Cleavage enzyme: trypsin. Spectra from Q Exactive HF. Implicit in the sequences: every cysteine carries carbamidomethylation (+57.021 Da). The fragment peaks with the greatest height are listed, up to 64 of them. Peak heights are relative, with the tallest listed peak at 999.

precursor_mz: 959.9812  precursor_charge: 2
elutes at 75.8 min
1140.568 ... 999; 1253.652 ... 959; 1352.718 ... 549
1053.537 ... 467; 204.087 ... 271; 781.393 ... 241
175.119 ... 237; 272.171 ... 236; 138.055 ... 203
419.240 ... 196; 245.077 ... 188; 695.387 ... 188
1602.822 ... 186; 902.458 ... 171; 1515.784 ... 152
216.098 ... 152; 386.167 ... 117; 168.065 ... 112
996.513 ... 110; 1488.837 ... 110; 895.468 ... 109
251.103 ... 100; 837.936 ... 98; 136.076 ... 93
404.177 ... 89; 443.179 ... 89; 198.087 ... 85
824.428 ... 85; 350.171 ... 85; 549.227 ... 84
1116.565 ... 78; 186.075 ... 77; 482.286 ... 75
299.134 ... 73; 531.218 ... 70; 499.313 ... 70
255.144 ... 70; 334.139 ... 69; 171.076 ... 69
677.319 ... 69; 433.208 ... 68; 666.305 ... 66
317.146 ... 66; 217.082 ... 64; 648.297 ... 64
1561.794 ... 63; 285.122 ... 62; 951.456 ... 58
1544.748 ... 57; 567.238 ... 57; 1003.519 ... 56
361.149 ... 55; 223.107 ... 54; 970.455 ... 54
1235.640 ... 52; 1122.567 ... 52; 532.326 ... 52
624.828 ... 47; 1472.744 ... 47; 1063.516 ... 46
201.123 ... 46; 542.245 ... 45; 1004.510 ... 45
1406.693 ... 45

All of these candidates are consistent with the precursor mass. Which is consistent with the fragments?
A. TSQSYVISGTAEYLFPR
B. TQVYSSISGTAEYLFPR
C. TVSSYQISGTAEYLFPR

The answer is TSQSYVISGTAEYLFPR, option A. b and y ions with a match: 18 for A, 12 for B and 14 for C.

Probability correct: 0.99
Assigned peaks: 136.076 [imm Y], 171.076 [b2-H2O], 175.119 [y1], 198.087 [int SQ-H2O], 201.123 [int IS], 216.098 [int SQ], 223.107 [int SY-CO], 251.103 [int SY], 255.144 [y2-NH3], 272.171 [y2], 299.134 [b3-H2O], 317.146 [b3], 350.171 [int SYV], 386.167 [b4-H2O], 404.177 [b4], 419.240 [y3], 532.326 [y4], 549.227 [b5-H2O], 567.238 [b5], 648.297 [b6-H2O], 666.305 [b6], 695.387 [y5], 824.428 [y6], 895.468 [y7], 996.513 [y8], 1053.537 [y9], 1122.567 [y10-H2O], 1140.568 [y10], 1235.640 [y11-H2O], 1253.652 [y11], 1352.718 [y12], 1515.784 [y13], 1602.822 [y14]